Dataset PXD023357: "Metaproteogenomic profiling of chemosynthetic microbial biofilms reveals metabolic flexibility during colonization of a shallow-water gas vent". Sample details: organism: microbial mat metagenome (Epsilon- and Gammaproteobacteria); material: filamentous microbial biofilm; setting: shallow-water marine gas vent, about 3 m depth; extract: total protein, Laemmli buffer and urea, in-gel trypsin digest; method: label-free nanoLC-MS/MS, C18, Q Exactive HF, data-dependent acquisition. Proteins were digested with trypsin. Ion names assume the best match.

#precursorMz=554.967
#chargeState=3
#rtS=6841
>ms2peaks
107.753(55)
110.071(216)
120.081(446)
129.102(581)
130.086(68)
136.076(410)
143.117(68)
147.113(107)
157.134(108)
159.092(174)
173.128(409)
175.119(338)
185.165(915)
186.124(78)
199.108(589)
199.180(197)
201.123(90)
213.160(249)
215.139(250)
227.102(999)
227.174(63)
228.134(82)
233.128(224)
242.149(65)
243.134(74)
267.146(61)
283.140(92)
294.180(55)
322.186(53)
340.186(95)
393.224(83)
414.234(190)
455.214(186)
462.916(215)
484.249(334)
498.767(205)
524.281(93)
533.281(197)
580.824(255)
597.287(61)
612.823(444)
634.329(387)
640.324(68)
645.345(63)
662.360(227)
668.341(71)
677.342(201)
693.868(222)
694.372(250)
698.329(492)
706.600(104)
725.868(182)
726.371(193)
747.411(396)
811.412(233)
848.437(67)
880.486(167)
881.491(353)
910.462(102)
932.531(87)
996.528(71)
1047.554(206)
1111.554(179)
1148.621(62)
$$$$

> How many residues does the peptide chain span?
The peptide is 15 residues long.

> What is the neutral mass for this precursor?
First m/z − 1.00728, then × 3: 1661.879 Da.

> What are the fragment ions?
175.12,y1+
322.19,y2+
698.33,y6+
811.41,y7+
996.53,y9+
498.77,y9++
1111.55,y10+
612.82,y11++
677.34,y12++
725.87,y13++
484.25,y13+++
213.16,b2+
668.34,y12-H2O++
185.17,a2+
340.19,internal-IPE
414.23,internal-LDGK
455.21,internal-PELD
640.32,internal-PELDGK
120.08,imm(F)
726.37,y13++ iso1

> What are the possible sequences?
VIPELDGKLTGMSFR (99%)